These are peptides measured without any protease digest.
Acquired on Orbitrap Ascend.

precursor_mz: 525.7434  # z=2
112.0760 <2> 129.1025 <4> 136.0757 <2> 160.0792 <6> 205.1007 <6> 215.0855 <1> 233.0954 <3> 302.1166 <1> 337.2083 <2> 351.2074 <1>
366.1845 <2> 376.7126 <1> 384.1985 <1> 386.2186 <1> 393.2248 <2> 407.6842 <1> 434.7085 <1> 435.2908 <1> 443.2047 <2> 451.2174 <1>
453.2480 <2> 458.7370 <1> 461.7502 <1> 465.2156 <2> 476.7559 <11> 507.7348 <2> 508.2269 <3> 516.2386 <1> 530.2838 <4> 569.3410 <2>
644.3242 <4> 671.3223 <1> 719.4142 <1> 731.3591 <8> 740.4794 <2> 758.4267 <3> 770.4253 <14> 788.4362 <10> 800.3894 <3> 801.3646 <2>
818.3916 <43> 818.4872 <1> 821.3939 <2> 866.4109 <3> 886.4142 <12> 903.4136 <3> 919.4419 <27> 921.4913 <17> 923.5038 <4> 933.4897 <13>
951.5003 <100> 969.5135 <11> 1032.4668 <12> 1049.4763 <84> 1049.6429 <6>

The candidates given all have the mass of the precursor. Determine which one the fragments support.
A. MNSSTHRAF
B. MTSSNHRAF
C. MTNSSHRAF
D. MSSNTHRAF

It's B: MTSSNHRAF.

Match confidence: 0.99
Explained peaks: 393.2248 = y3, 530.2838 = y4, 644.3242 = y5, 731.3591 = y6, 366.1845 = y6++, 818.3916 = y7, 919.4419 = y8, 233.0954 = b2, 407.6842 = b7++, 443.2047 = b8++, 800.3894 = y7-H2O, 801.3646 = y7-NH3, 451.2174 = y8-H2O++, 215.0855 = b2-H2O, 302.1166 = b3-H2O, 205.1007 = a2